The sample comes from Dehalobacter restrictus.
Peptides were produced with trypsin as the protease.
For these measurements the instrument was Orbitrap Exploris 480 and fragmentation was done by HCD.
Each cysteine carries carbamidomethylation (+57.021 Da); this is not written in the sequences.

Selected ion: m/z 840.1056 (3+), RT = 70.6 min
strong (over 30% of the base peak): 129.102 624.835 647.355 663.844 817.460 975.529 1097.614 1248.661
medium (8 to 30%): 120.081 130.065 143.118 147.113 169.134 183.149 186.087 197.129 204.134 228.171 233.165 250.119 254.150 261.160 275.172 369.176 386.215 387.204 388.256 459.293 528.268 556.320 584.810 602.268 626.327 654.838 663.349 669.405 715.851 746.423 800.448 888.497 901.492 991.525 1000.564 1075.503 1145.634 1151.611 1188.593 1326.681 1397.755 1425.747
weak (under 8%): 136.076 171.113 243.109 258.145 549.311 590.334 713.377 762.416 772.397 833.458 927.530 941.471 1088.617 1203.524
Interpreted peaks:
y1	147.113
y2	204.134
y3	275.172
y4	388.256
y5	459.293
y6	590.334
y7	647.355
y8	746.423
y9	817.460
y10	888.497
y11	975.529
y12	1088.617
y13	1145.634
b2	228.171
b11	1075.503
b12	1188.593
b15^2+	715.851
b16^2+	772.397
y1-H2O	129.102
y3-NH3	258.145
int(GQG)	243.109
int(VPG)	254.150
int(PGVD)	369.176
int(MALA)	387.204
Candidates, best first: {"KVPGVDM[Oxidation]STGSLGQGISAAVGMALAGK": 0.99}
Molecular formula: C106H184N30O36S2 | Theoretical neutral mass: 2517.2931 Da | Matched intensity: 44% | Backbone bonds with an ion: 16 of 26 | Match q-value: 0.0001 | Observed mass: 2517.295 Da | Stretches of unproven order: K1-V2, P3-S11, G13-Q14